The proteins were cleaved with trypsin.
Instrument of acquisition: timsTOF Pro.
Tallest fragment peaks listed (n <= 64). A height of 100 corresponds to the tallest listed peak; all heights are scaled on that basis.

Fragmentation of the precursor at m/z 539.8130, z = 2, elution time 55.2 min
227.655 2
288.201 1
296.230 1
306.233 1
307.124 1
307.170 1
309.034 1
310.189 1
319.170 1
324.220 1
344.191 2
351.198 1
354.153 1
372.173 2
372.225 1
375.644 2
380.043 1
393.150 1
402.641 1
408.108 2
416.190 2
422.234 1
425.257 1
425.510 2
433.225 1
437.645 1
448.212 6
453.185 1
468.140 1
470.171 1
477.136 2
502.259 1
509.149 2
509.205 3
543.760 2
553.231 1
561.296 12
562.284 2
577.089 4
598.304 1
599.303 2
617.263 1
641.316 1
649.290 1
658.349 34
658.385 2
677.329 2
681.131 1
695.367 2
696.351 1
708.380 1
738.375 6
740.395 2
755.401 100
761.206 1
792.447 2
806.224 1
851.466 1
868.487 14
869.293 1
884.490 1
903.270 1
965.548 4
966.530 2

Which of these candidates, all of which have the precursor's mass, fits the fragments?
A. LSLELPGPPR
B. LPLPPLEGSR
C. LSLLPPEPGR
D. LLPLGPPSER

Answer: B

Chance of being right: 0.99
Marked peaks:
296.230 a3
319.170 y3
448.212 y4
561.296 y5
641.316 y6-NH3
658.349 y6
738.375 y7-NH3
755.401 y7
851.466 y8-NH3
868.487 y8
965.548 y9